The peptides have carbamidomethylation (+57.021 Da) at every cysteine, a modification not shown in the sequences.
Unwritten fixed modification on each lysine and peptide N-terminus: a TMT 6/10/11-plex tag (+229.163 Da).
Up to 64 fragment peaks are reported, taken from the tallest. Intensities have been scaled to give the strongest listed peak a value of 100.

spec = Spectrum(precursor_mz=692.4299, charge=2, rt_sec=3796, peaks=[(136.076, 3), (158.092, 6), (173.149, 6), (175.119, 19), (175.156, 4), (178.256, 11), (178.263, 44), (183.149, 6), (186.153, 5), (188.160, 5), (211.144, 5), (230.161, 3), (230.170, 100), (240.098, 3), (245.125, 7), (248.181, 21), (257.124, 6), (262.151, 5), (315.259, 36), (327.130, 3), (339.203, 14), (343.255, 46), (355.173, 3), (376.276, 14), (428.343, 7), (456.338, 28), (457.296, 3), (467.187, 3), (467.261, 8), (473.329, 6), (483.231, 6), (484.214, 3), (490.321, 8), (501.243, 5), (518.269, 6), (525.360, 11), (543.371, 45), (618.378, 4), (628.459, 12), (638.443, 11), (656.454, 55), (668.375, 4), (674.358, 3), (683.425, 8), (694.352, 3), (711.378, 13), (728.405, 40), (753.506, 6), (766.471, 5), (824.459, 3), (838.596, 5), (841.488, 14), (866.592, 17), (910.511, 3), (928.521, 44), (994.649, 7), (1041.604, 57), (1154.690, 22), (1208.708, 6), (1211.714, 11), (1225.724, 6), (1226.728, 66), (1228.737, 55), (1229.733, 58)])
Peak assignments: 175.119 is y1 +R; 262.151 is y2 +S; 518.269 is y4 +QQ; 728.405 is y6 +PI; 841.488 is y7 +L; 928.521 is y8 +S; 1041.604 is y9 +L; 343.255 is b1 +L; 456.338 is b2 +L; 543.371 is b3 +S; 656.454 is b4 +L; 753.506 is b5 +P; 866.592 is b6 +I; 994.649 is b7 +Q; 158.092 is y1-NH3; 245.125 is y2-NH3; 501.243 is y4-NH3; 711.378 is y6-NH3; 824.459 is y7-NH3; 910.511 is y8-H2O; 525.360 is b3-H2O; 638.443 is b4-H2O; 315.259 is a1; 428.343 is a2; 628.459 is a4; 838.596 is a6; 683.425 is precursor-H2O^2; 183.149 is LP-CO internal; 211.144 is LP internal; 257.124 is QQ internal; 339.203 is PIQ internal; 467.261 is PIQQ internal; 230.170 is cleaved tag
Likeliest peptide: LLSLPIQQSR
ID confidence: 0.99
Also possible: none
Modified residues: only the fixed ones
Elemental formula: C59[13C]4H111N16[15N]O17
Calculated monoisotopic mass: 1382.8448 Da
Precursor error: +0.3 ppm
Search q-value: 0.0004
Order not fixed by the main ion series: none

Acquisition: Organism: Cricetulus griseus. Sample conditions: tmt channels: CHO-K1-IgG cells, CHL-YN-IgG cells, lung tissue (triplicates); fraction: 23. The peptides result from digestion with trypsin. Setup: Orbitrap Fusion Lumos, HCD.